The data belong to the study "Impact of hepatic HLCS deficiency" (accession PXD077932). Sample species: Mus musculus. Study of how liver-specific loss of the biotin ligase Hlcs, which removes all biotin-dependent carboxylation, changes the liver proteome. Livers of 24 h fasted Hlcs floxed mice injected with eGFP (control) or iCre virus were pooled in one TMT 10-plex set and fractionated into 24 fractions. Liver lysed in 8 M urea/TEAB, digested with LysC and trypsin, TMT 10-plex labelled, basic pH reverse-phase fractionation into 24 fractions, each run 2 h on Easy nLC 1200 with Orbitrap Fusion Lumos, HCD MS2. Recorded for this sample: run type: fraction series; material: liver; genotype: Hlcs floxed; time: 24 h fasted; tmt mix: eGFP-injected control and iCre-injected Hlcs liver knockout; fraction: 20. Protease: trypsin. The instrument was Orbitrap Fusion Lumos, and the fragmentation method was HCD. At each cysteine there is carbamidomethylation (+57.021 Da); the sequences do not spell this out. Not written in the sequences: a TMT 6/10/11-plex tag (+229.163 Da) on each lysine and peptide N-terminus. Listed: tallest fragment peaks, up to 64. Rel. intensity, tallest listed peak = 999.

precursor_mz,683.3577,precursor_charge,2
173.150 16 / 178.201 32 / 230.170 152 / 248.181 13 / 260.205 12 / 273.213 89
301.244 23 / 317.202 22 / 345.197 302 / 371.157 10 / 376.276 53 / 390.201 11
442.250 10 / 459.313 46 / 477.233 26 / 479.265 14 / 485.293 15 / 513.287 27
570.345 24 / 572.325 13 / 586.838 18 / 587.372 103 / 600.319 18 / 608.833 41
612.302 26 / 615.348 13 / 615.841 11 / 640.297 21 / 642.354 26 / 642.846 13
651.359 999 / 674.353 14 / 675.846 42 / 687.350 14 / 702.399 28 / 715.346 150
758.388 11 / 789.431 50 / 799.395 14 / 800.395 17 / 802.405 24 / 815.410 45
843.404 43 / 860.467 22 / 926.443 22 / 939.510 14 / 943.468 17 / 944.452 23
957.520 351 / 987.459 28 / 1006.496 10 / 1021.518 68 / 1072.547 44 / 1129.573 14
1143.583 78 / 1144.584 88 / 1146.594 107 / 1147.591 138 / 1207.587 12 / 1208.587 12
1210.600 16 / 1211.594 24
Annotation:
376.276,y1+ +K
1021.518,y7+
345.197,b1+ +D
442.250,b2+ +P
513.287,b3+ +A
600.319,b4+ +S
715.346,b5+ +D
843.404,b6+ +Q
459.313,y2-CH4SO+
587.372,y3-CH4SO+
702.399,y4-CH4SO+
789.431,y5-CH4SO+
860.467,y6-CH4SO+
957.520,y7-CH4SO+
926.443,b7-CH4SO+
317.202,a1+
485.293,a3+
572.325,a4+
687.350,a5+
815.410,a6+
651.359,prec-CH4SO++
674.353,prec-H2O++
371.157,internal PASD
230.170,cleaved tag
Match: DPASDQM[+15.9949]K - firm, 99%
Elemental formula: C51[13C]8H98N12[15N]2O20S
Calculated monoisotopic mass: 1364.7012 Da
Error: -0.2 ppm
Explained intensity: 69%
Cleavages seen: 7 of 7
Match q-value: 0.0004
Neutral mass: 1364.701 Da
Order not fixed by the main ion series: none